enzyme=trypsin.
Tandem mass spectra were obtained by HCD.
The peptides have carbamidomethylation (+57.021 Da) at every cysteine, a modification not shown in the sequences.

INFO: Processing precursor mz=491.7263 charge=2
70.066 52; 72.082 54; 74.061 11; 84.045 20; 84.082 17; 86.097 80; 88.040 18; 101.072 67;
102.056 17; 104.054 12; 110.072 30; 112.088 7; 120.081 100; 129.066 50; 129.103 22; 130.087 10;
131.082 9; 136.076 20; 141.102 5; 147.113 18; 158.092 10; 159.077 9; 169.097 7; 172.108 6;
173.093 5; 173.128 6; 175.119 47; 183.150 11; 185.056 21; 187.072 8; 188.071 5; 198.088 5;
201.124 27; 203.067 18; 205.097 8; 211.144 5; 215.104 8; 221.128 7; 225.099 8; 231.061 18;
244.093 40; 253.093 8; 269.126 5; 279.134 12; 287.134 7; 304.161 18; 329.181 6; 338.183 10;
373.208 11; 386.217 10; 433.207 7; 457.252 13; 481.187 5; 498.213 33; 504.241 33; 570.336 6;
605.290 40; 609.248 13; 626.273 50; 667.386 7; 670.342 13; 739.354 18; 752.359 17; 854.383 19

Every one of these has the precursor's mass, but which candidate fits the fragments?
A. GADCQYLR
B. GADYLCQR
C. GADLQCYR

The peptide is GADLQCYR (C). The counts of b and y ions that match are 5 for A, 5 for B and 8 for C.

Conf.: 99%
Peak assignments: 84.045 = Q-NH3 immonium, 86.097 = L/I immonium, 88.040 = D immonium, 101.072 = a2+, 112.088 = R-NH3 immonium, 129.066 = b2+, 136.076 = Y immonium, 158.092 = y1-NH3+, 175.119 = y1+, 244.093 = b3+, 338.183 = y2+, 481.187 = y3-NH3+, 498.213 = y3+, 609.248 = y4-NH3+, 626.273 = y4+, 739.354 = y5+, 854.383 = y6+
Likely interfering peptide: DDFTAEER (2+), giving 231.061 = b2+, 304.161 = y2+, 433.207 = y3+, 504.241 = y4+, 605.290 = y5+, 752.359 = y6+